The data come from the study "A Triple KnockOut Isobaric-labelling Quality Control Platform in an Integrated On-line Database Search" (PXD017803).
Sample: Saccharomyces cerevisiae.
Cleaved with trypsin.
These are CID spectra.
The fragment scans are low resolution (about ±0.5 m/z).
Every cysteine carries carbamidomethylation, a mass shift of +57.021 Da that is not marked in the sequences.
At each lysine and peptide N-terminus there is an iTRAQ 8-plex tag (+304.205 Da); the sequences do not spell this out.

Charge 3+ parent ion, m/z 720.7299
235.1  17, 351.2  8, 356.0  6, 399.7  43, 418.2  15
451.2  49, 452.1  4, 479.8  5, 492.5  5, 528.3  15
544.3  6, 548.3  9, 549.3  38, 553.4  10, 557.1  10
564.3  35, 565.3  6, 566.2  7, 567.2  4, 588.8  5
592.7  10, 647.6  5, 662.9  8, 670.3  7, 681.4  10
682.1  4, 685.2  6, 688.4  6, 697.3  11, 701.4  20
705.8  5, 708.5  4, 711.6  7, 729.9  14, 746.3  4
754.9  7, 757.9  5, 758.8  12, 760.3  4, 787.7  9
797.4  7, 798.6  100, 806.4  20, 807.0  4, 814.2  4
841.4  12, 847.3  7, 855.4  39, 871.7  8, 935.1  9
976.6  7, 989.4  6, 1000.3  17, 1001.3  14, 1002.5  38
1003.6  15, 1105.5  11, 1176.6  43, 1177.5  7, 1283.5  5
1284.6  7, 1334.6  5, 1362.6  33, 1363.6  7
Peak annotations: y1 451.2, y2 564.3, y3 701.4, y3++ 351.2, y4 798.6, y4++ 399.7, y6++ 528.3, y7++ 592.7, y11++ 757.9, y12++ 806.4, y13++ 871.7, b1 418.2, b2 549.3, b5 760.3, b6 847.3, b7 976.6, b8 1105.5, b8++ 553.4, b9 1176.6, b9++ 588.8, b10 1362.6, b13++ 855.4, y12-H2O++ 797.4, b8-H2O++ 544.3, y1 13C 452.1, y2 13C 565.3, b9 13C 1177.5, b10 13C 1363.6
Candidate: LMPGGSEEAWPHIK, 0.99
Mods: only the fixed ones; Chemical formula: C84[13C]14H154N24[15N]2O26S; Theoretical neutral mass: 2159.1659 Da; Error: +0.9 ppm; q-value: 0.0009; From protein: 6-phosphogluconate dehydrogenase, decarboxylating 1 (GND1, P38720); Protein positions: 140-153; Protein's organism: Saccharomyces cerevisiae; Precursor neutral mass: 2159.168 Da; Termini: one end was not made by the enzyme; Order not fixed by the main ion series: none